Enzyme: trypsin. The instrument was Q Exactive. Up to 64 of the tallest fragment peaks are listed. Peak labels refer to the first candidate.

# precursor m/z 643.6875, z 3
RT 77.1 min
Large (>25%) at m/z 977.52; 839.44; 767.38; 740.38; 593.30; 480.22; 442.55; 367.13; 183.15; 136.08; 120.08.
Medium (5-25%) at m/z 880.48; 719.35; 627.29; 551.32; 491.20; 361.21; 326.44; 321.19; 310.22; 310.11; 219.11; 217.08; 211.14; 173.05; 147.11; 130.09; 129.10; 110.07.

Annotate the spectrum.
y1 147.11; y5 551.32; y7 767.38; y8 880.48; y9 977.52; b3 310.11; b4 367.13; b5 480.22; b6 593.30; b7 740.38; b8 839.44; y1-H2O 129.10; y1-NH3 130.09; internal-LP-CO 183.15; internal-LP 211.14; internal-TD 217.08; H immonium 110.07; F immonium 120.08; Y immonium 136.08

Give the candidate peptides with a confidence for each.
DGHGILFVLPITDAYGIK
Conf.: almost certain

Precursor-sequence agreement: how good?
The theoretical value, m/z 643.6875, yields a relative error of 0.0 ppm.

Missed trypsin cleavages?
There are none.

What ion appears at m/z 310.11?
m/z 310.11 corresponds to b3, i.e. the first 3 residues (DGH), charge 1+.